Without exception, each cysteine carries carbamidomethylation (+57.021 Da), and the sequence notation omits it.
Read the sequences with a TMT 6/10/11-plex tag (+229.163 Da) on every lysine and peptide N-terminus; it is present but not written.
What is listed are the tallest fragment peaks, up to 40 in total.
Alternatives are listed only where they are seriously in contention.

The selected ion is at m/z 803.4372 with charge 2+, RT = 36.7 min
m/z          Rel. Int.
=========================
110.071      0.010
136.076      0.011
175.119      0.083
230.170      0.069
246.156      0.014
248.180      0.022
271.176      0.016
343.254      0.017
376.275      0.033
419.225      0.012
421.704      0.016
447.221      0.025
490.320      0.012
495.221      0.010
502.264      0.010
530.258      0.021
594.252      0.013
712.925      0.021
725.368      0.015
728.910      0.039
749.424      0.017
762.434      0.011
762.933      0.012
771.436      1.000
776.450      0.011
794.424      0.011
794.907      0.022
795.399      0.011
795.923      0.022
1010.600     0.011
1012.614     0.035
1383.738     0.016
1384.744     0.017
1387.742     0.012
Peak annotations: 175.119 -> y1, 230.170 -> tag ion, 271.176 -> y2-NH3, 419.225 -> a2, 447.221 -> b2, 530.258 -> b3-CH4SO, 594.252 -> b3, 771.436 -> precursor-CH4SO(2+), 794.424 -> precursor-H2O(2+), 1012.614 -> y10
Matches: {"GCM[+15.9949]PGTVVTGILR": "low"}
Observed mass: 1604.860 Da

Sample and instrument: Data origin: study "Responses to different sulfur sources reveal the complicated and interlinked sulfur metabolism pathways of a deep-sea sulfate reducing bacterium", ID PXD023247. The sample was obtained from Oceanidesulfovibrio marinus. Sample details: run type: fraction series; strain: CS1; material: cells. Protein digestion was performed with trypsin. Spectra were recorded on Q Exactive Plus using HCD fragmentation.